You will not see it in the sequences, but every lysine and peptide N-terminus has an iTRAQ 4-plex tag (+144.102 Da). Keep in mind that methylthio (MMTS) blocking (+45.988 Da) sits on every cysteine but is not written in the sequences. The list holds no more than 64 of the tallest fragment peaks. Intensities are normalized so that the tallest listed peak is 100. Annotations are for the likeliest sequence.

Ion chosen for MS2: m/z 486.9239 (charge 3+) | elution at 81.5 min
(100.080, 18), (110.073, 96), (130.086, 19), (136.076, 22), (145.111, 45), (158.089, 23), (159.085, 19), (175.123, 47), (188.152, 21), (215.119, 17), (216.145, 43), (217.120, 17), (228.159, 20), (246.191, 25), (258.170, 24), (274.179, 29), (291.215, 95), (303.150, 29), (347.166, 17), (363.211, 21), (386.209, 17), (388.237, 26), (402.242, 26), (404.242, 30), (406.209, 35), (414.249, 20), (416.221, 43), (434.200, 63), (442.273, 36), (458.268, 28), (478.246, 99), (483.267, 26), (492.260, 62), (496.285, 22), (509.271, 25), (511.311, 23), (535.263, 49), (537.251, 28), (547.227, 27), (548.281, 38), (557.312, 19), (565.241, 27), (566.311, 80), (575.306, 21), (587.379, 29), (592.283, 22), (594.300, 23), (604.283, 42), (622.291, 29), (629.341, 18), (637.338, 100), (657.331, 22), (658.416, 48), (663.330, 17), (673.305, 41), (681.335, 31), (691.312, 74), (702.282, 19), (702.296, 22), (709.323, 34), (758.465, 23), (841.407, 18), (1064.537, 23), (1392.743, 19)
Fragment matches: y5 (587.38), y6 (658.42), b2 (347.17), b3 (434.20), b4 (565.24), b5 (702.30), y1-NH3 (158.09), b4-H2O (547.23), a3 (406.21), imm H (110.07)
Peptide: DSSMHVAISLVR
ID confidence: firm, 99%
Elemental formula: C59[13C]3H107N18[15N]O19S
Mass error: -19.4 ppm
Intensity explained: 18%
Bonds covered: 6 of 11
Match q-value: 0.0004
Protein: Phosphate acyltransferase (plsX, A0A2W1JZQ8)
Location: 82-93
Species: Acidithiobacillus ferrooxidans
Residues whose order the peaks leave open: D1-S2, I8-R12

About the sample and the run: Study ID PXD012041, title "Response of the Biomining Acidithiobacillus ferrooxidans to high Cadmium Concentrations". The origin of the sample is Acidithiobacillus ferrooxidans ATCC 53993. Recorded for this sample: strain: ATCC 53993; material: cells; itraq mix: control (114), adapted to 100 mM CdSO4 (115), 60 min shock in 75 mM CdSO4 (116). For digestion, trypsin was used. Analysis was carried out on TripleTOF 5600.